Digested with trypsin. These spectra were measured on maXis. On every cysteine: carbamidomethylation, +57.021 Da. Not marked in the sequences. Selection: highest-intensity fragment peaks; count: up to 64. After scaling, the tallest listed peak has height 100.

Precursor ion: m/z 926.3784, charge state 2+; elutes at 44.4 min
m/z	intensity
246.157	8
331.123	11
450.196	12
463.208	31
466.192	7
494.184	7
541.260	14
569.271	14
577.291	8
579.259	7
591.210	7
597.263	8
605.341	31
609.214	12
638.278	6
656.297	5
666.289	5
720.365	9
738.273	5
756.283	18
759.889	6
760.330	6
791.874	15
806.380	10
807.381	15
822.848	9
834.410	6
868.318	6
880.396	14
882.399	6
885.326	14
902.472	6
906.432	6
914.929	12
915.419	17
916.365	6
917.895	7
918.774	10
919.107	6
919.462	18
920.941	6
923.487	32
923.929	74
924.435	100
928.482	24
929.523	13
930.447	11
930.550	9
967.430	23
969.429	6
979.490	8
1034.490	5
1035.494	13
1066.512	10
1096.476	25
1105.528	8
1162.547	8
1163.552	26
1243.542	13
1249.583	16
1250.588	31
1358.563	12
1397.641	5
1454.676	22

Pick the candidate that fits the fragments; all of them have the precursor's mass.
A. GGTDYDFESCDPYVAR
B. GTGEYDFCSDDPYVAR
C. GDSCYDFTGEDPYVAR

Candidate A.

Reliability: 99%
Fragment matches:
246.157 → y(2)
605.341 → y(5)
720.365 → y(6)
880.396 → y(7)
967.430 → y(8)
1096.476 → y(9)
1243.542 → y(10)
1358.563 → y(11)
331.123 → b(4)
494.184 → b(5)
609.214 → b(6)
756.283 → b(7)
885.326 → b(8)
591.210 → b(6)-H2O
738.273 → b(7)-H2O
466.192 → a(5)